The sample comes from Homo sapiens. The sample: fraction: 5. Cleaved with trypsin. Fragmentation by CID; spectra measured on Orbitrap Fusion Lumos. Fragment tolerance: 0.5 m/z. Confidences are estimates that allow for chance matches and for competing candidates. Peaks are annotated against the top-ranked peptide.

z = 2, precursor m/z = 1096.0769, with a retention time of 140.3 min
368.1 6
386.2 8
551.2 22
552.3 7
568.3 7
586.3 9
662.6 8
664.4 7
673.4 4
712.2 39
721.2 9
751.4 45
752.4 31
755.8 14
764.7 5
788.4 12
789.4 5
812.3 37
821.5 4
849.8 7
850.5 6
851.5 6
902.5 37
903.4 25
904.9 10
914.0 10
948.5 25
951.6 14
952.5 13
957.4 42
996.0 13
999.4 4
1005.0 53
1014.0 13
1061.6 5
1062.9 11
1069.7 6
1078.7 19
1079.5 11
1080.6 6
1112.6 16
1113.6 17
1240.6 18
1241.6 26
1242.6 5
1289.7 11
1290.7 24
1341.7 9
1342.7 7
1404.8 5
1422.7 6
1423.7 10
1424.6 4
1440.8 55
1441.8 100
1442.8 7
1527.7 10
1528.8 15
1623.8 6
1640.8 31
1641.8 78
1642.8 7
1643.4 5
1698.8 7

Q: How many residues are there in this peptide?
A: Number of residues: 18.

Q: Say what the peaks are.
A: {"b11": 1440.8, "y7": 751.4, "b6": 902.5, "b13": 1640.8, "b6 iso1": 903.4, "y5": 551.2, "b9": 1240.6, "b8": 1112.6, "y9": 951.6, "b5": 788.4, "y12": 1289.7, "b12": 1527.7, "b11-17": 1423.7, "b10": 1341.7, "b10 iso1": 1342.7, "y5 iso1": 552.3, "y6": 664.4, "b11-18": 1422.7, "b13-17": 1623.8, "y8": 850.5, "b5 iso1": 789.4, "y10-18": 1061.6, "b4": 673.4, "b7": 999.4, "b11-17 iso1": 1424.6}

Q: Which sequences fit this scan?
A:
#1 [TMT6plex]-SENLDNPIQTVSLGQSLF - almost certain, 99%

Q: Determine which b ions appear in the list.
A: b4, b5, b6, b7, b8, b9, b10, b11, b12 and b13.

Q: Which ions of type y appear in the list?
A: y5, y6, y7, y8, y9 and y12.

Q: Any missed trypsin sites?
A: No.